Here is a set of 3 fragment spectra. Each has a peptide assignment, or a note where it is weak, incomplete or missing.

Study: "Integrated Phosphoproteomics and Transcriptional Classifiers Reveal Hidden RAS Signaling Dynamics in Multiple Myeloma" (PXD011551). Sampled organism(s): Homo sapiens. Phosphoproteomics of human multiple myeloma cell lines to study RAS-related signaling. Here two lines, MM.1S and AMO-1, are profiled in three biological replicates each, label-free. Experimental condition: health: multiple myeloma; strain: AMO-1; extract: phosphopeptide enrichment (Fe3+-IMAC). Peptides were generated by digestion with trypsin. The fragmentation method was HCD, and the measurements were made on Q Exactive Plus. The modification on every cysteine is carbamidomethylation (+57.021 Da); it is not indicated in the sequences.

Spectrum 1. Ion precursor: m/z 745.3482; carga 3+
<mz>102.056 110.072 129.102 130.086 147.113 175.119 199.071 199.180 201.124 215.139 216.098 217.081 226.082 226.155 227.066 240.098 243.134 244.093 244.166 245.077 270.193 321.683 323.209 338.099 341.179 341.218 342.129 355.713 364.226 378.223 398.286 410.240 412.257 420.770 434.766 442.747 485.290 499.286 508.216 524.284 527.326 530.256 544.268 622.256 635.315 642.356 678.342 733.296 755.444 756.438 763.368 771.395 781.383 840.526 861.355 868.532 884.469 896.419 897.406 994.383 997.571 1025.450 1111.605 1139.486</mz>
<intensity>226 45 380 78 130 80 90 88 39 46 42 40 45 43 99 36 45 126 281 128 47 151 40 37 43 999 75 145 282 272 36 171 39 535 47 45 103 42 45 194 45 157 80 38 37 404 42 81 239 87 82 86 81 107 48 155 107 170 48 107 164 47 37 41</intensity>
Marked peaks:
147.113  y1
244.166  y2
341.218  y3
508.216  y4
622.256  y5
994.383  y8
270.193  b2
398.286  b3
527.326  b4
642.356  b5
321.683  b5++
755.444  b6
378.223  b6++
868.532  b7
434.766  b7++
997.571  b8
499.286  b8++
1111.605  b9
678.342  b11++
129.102  y1-H2O
130.086  y1-NH3
226.155  y2-H2O
323.209  y3-H2O
410.240  y4-H3PO4
524.284  y5-H3PO4
733.296  y6-NH3
781.383  y7-H3PO4
861.355  y7-H2O
896.419  y8-H3PO4
1025.450  y9-H3PO4
1139.486  y10-H3PO4
840.526  a7
215.139  int(LE-CO)
216.098  int(EN-CO)
217.081  int(ED-CO)
226.082  int(EN-H2O)
227.066  int(ED-H2O)
243.134  int(LE)
244.093  int(EN)
245.077  int(ED)
102.056  Imm-E
Match: RLKEDILENEDEQNS[+79.9663]PPK
Assignment confidence: confident, 99%
Next best: nothing close
Error: -1.6 ppm
Backbone bonds with an ion: 15 of 17
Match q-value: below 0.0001

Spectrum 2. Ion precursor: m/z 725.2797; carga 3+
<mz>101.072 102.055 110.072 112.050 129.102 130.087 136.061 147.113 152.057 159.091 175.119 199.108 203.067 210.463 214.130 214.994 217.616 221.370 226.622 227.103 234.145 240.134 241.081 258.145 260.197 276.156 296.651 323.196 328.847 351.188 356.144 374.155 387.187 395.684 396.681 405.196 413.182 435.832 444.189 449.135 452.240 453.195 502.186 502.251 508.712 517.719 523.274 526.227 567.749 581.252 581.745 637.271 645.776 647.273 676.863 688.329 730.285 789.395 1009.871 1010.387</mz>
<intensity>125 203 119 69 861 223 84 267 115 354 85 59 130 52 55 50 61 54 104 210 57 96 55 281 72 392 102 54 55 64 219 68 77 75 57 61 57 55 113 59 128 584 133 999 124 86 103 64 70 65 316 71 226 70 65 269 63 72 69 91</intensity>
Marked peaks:
147.113  y1
276.156  y2
405.196  y3
502.251  y4
688.329  y5
214.130  b2
351.188  b3
452.240  b4
226.622  b4++
523.274  b5
129.102  y1-H2O
130.087  y1-NH3
258.145  y2-H2O
387.187  y3-H2O
217.616  b4-H2O++
296.651  b6-H3PO4++
502.186  b9-H3PO4++
323.196  a3
199.108  int(PE-CO)
227.103  int(PE)
356.144  int(PEE)
413.182  int(WPE)
101.072  Imm-Q
102.055  Imm-E
110.072  Imm-H
159.091  Imm-W
Match: RGHTAS[+79.9663]ES[+79.9663]DEQQWPEEK
Assignment confidence: confident, 98%
Next best: nothing close
Error: +1.0 ppm
Backbone bonds with an ion: 9 of 16
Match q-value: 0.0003

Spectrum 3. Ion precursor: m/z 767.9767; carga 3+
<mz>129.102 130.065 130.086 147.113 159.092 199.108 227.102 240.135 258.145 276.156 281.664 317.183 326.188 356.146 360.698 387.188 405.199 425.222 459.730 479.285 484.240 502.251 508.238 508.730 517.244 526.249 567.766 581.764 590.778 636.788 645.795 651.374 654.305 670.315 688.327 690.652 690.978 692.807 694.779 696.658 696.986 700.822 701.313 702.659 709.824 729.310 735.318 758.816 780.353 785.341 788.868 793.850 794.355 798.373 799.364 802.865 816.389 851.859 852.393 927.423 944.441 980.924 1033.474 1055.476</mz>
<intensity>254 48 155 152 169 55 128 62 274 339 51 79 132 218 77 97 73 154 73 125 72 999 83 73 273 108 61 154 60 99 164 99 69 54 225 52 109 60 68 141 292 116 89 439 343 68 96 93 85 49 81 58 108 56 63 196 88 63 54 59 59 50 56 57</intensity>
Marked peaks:
147.113  y1
276.156  y2
405.199  y3
502.251  y4
688.327  y5
816.389  y6
944.441  y7
479.285  b4
651.374  b6
326.188  b6++
129.102  y1-H2O
130.086  y1-NH3
258.145  y2-H2O
387.188  y3-H2O
484.240  y4-H2O
670.315  y5-H2O
798.373  y6-H2O
799.364  y6-NH3
927.423  y7-NH3
1055.476  y8-H2O
281.664  b5-H2O++
317.183  b6-H2O++
360.698  b7-H3PO4++
425.222  b8-H3PO4++
694.779  b12-H3PO4++
758.816  b13-H3PO4++
851.859  b14-H3PO4++
735.318  prec-H3PO4+++
199.108  int(PE-CO)
227.102  int(PE)
356.146  int(PEE)
159.092  Imm-W
Match: KRGHTAS[+79.9663]ES[+79.9663]DEQQWPEEK
Assignment confidence: leaning, 65%
Next best: KRGHT[+79.9663]ASES[+79.9663]DEQQWPEEK, doubtful, 35%
Too few site-determining ions to place the modification firmly.